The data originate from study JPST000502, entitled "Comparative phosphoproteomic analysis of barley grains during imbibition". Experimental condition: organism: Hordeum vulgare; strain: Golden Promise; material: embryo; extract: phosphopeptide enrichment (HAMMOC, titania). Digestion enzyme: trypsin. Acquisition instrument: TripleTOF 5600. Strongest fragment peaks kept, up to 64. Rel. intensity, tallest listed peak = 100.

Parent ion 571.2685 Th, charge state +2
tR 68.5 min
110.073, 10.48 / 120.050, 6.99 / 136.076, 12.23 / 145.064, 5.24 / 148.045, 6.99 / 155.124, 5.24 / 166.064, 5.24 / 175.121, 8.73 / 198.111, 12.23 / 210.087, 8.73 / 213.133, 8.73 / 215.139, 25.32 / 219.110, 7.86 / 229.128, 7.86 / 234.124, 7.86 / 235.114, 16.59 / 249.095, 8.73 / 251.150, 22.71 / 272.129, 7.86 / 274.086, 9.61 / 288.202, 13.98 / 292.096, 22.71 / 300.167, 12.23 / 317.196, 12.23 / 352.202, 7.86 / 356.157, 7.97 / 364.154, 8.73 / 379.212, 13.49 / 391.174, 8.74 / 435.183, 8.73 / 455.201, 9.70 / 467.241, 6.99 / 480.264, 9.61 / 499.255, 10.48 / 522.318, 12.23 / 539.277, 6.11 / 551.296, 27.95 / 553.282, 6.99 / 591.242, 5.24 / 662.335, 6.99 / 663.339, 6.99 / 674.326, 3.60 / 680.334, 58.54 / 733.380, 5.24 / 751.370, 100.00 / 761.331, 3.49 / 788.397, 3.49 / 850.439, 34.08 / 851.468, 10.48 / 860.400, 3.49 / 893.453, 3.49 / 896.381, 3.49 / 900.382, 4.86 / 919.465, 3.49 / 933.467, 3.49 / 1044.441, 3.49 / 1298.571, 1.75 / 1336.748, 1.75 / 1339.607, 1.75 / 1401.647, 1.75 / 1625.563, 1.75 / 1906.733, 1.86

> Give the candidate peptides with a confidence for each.
1) GSM(+15.99)VAEAYAAR: almost certain

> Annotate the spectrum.
y7 = 751.37, y6 = 680.33, y8 = 850.44, y5 = 551.30, b3 = 292.10, Y immonium = 136.08, y3-NH3 = 300.17, y3 = 317.20, b3-H2O = 274.09, y4 = 480.26, y1 = 175.12, y2-NH3 = 229.13, y6-H2O = 662.34, b6 = 591.24, b9 = 896.38

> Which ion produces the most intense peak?
It is y7 at m/z 751.370: the last 7 residues (AEAYAAR), charge 1+.

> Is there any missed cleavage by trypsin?
There are none.

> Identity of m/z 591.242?
Ion b6 is the peak at m/z 591.242: the first 6 residues (GSMVAE), charge 1+.

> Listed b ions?
b3, b6 and b9.